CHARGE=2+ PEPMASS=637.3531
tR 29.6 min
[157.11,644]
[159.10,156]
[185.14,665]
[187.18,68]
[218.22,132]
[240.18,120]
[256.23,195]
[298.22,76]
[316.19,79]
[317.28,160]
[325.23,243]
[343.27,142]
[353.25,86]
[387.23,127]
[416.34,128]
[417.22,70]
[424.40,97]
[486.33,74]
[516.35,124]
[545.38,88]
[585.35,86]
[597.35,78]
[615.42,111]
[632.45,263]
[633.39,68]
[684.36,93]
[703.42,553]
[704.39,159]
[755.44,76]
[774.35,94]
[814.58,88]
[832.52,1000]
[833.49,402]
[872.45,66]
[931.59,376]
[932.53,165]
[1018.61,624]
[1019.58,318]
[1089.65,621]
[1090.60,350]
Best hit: ALASVEASEVVAK, 99%
Mods: none; Elemental formula: C55H96N14O20; Calculated monoisotopic mass: 1272.6925 Da; Error: -0.7 ppm; Explained intensity: 84%; Bonds covered: 10 of 12; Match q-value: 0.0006; Neutral mass: 1272.692 Da
Ions assigned:
m/z 218.22: y2
m/z 317.28: y3
m/z 416.34: y4
m/z 545.38: y5
m/z 632.45: y6
m/z 703.42: y7
m/z 832.52: y8
m/z 931.59: y9
m/z 1018.61: y10
m/z 1089.65: y11
m/z 185.14: b2
m/z 256.23: b3
m/z 343.27: b4
m/z 615.42: y6-NH3
m/z 814.58: y8-H2O
m/z 325.23: b4-H2O
m/z 424.40: b5-H2O
m/z 157.11: a2
m/z 633.39: y6 isotope
m/z 704.39: y7 isotope
m/z 833.49: y8 isotope
m/z 932.53: y9 isotope
m/z 1019.58: y10 isotope
m/z 1090.60: y11 isotope

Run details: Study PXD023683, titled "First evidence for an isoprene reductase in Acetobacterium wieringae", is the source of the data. Recorded for this sample: organism: enrichment culture (Acetobacterium wieringae and Comamonas sp.); material: cells; medium: H2/bicarbonate minimal medium; treatment: no isoprene; time: 10 days. Proteins were subjected to digestion with trypsin. Mass spectrometer Orbitrap Fusion Lumos, fragmentation HCD. Fragment masses are of low resolution, good to about 0.5 m/z.